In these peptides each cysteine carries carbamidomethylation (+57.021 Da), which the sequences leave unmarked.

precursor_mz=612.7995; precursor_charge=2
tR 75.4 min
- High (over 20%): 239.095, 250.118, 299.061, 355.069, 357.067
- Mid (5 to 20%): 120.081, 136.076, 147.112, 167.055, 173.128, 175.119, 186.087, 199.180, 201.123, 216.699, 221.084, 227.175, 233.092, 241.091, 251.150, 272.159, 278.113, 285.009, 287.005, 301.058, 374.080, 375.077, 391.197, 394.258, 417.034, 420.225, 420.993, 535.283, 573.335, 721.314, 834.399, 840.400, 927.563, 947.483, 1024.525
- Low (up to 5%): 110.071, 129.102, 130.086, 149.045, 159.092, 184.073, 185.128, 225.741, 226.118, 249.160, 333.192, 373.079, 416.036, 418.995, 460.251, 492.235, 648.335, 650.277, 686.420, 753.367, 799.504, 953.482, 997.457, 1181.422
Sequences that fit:
#1 NYLLADDSWK 0.99
Modified residues: none; Molecular formula: C56H81N13O18; Calculated mass: 1223.5823 Da; Mass error: +1.8 ppm; Protein match: Nucleolar GTP-binding protein 1 (A0A0F7SWH5); Protein positions: 418-427; Taxon: Phaffia rhodozyma; Precursor neutral mass: 1223.584 Da
Matched peaks: {"129.102": "y1-H2O", "130.086": "y1-NH3", "136.076": "Imm-Y", "147.112": "y1", "159.092": "Imm-W", "250.118": "a2", "278.113": "b2", "333.192": "y2", "391.197": "b3", "420.225": "y3", "650.277": "y5", "721.314": "y6", "834.399": "y7", "947.483": "y8"}
Likely co-fragmented peptide: SIALSYGIMNR [z=2] - y1 175.119, b2 201.123, b3 272.159, y6 753.367, y7 840.400, y8 953.482, y9 1024.525

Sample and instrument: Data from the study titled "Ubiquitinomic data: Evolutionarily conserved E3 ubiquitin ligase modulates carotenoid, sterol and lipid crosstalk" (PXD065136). The biological source of the sample is Phaffia rhodozyma. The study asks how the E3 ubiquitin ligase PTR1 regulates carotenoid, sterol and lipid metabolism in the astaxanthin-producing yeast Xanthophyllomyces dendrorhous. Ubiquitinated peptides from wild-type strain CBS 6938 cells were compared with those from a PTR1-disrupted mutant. Sample details: strain: CBS 6938; material: cells; time: 12 h culture; extract: K-ε-GG ubiquitin remnant peptide enrichment. Digested with trypsin. The mass spectrometer used was Q Exactive HF-X, with HCD as the fragmentation method.